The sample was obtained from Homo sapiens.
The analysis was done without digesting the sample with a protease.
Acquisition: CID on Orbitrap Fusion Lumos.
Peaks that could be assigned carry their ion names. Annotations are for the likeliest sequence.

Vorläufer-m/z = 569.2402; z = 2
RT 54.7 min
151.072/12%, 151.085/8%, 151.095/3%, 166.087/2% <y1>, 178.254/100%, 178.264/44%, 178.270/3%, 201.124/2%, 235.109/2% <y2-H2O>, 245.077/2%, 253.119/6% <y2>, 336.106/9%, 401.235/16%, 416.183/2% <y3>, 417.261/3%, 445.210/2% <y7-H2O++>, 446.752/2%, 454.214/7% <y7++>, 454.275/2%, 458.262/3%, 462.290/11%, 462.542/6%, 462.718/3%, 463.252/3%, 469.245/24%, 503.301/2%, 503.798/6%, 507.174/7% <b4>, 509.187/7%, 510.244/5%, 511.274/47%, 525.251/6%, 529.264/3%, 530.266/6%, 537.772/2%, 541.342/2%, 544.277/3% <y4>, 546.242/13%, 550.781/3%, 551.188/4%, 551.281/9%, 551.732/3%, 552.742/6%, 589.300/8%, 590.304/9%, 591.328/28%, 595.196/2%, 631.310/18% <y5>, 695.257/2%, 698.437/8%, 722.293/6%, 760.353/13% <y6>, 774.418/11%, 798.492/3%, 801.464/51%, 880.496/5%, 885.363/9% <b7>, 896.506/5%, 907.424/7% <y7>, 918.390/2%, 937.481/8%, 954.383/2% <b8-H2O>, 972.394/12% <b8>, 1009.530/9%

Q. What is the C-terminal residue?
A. The residue is phenylalanine (F).

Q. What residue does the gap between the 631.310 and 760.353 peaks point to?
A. Difference 129.043, in line with glutamate (E) (residue mass 129.043).

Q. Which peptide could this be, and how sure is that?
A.
  DDFESKYSF (99%)

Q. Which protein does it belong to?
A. WAS/WASL-interacting protein family member 2 (WIPF2, Q8TF74), residues 394 to 402.

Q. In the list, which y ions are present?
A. y1, y2, y3, y4, y5, y6 and y7.

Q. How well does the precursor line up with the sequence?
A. -0.3 ppm, based on a calculated m/z of 569.2404.